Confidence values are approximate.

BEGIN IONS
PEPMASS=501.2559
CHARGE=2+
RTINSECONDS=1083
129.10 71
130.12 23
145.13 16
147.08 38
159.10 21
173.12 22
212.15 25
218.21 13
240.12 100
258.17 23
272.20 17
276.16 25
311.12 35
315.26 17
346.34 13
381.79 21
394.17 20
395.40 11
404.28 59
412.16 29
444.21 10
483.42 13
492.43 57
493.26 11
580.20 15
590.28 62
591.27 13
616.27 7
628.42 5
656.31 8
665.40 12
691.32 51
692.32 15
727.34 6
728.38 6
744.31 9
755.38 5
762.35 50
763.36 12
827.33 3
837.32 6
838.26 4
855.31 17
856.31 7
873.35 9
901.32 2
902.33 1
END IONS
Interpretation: [Gln->pyro-Glu]-QQATWKEK
Confidence: secure, 99%
Monoisotopic mass: 1000.4978 Da; Explained intensity: 78%; Bonds covered: 6 of 7; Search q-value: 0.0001
Peak annotations: 147.08 = y1 +K; 276.16 = y2 +E; 404.28 = y3 +K; 590.28 = y4 +W; 691.32 = y5 +T; 346.34 = y5²⁺; 762.35 = y6 +A; 381.79 = y6²⁺; 240.12 = b2 +[Gln->pyro-Glu]-QQ; 311.12 = b3 +A; 412.16 = b4 +T; 855.31 = b7 +WKE; 129.10 = y1-H2O; 258.17 = y2-H2O; 394.17 = b4-H2O; 580.20 = b5-H2O; 837.32 = b7-H2O; 212.15 = a2; 827.33 = a7; 492.43 = prec-H2O²⁺; 159.10 = Imm-W; 591.27 = y4 iso1; 692.32 = y5 iso1; 763.36 = y6 iso1; 856.31 = b7 iso1

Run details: The peptides come from proteins digested with trypsin. The instrument in this experiment was Orbitrap Fusion; ions were fragmented by HCD. MS2 resolution: low (0.5 m/z tolerance).